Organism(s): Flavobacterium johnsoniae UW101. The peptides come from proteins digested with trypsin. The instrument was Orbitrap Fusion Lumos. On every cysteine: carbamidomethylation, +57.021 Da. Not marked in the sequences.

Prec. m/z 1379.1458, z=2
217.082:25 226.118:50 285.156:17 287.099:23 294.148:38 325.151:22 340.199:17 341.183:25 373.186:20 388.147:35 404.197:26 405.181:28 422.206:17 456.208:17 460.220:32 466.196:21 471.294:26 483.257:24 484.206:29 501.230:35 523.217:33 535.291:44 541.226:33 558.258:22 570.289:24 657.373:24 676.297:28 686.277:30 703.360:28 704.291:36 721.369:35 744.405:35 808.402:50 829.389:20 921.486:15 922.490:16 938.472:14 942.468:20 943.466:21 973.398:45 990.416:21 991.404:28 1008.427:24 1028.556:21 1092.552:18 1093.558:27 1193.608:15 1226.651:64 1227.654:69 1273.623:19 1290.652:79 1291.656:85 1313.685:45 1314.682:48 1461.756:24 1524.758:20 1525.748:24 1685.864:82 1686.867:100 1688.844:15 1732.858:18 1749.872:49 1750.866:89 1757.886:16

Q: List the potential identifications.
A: TDGNLGYDTAPQFSPTGNLSWLQM[Oxidation]K 99%

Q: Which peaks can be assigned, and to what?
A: b2 = 217.08 | internal GNL = 285.16 | internal DGN = 287.10 | y2 = 294.15 | internal PQF = 373.19 | b4 = 388.15 | y3-H2O = 404.20 | y3-NH3 = 405.18 | y3 = 422.21 | internal PQFS = 460.22 | y4-CH4SO = 471.29 | internal PTGNL = 483.26 | b5-NH3 = 484.21 | b5 = 501.23 | y4 = 535.29 | b6-NH3 = 541.23 | internal PTGNLS = 570.29 | y5-CH4SO = 657.37 | b7-NH3 = 704.29 | y5 = 721.37 | y6-CH4SO = 744.41 | y6 = 808.40 | y7 = 921.49 | y7+i = 922.49 | b10-H2O = 990.42 | b10-NH3 = 991.40 | b10 = 1008.43 | y9-CH4SO = 1028.56 | y9 = 1092.55 | y10 = 1193.61 | y11-CH4SO = 1226.65 | y11-CH4SO+i = 1227.65 | y11-NH3 = 1273.62 | y11 = 1290.65 | y11+i = 1291.66 | y12-CH4SO = 1313.69 | y12-CH4SO+i = 1314.68 | y13 = 1524.76 | y13+i = 1525.75 | y15-CH4SO = 1685.86 | y15-CH4SO+i = 1686.87 | y15 = 1749.87 | y15+i = 1750.87

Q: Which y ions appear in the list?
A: y2, y3, y4, y5, y6, y7, y9, y10, y11, y13 and y15.

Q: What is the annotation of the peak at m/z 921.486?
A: m/z 921.486: y7, the last 7 residues (LSWLQMK), charge 1+.